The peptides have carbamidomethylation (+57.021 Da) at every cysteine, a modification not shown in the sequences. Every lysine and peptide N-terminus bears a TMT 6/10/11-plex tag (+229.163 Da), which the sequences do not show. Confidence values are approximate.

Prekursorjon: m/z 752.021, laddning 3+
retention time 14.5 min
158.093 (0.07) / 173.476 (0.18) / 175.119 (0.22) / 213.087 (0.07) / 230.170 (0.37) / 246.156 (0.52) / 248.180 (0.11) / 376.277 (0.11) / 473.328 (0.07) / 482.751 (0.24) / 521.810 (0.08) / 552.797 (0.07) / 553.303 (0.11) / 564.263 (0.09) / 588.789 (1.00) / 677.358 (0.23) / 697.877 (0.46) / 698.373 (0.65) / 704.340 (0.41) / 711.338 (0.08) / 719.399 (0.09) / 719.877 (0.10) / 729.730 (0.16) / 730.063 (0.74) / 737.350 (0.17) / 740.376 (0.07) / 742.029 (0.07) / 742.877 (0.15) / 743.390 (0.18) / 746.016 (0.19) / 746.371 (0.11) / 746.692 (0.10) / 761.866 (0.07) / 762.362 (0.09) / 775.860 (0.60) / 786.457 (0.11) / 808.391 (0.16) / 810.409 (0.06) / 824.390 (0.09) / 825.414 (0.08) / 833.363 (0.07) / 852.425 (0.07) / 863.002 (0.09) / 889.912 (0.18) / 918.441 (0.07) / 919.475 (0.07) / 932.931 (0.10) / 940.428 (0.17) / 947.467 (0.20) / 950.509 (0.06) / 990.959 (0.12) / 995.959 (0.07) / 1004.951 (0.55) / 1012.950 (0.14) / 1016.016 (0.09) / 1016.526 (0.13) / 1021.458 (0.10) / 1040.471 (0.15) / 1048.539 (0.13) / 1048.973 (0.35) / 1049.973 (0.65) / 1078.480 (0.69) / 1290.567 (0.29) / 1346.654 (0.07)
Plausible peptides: {"CSSLMRPDGSTEPMTEAR": 0.99}
Explained intensity: 52% | Cleavages seen: 14 of 17 | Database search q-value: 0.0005 | Source protein: Calcium-transporting ATPase (CHLRE_02g145100v5, A0A2K3E3U6) | Organism: Chlamydomonas reinhardtii | Precursor neutral mass: 2253.041 Da | Order not shown by the fragments: P7-D8, S10-T11
What each peak is:
  158.093 y1-NH3
  175.119 y1
  213.087 internal-PD
  230.170 tag ion
  246.156 y2
  482.751 b6 2+
  564.263 b3
  588.789 b8 2+
  677.358 b4
  704.340 y6
  711.338 b11 2+
  746.016 precursor-H2O 3+
  775.860 b12 2+
  808.391 b5
  824.390 b13 2+
  889.912 b14 2+
  932.931 y17 2+
  940.428 b15 2+
  947.467 b6-NH3
  995.959 b16-H2O 2+
  1004.951 b16 2+
  1021.458 y9
  1040.471 b17 2+
  1078.480 y10
  1290.567 y12

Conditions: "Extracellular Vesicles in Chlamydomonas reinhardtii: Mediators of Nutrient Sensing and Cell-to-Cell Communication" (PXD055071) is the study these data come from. The sample is from Chlamydomonas reinhardtii. Proteolysis was carried out with trypsin. Run on Orbitrap Fusion, fragmented with HCD.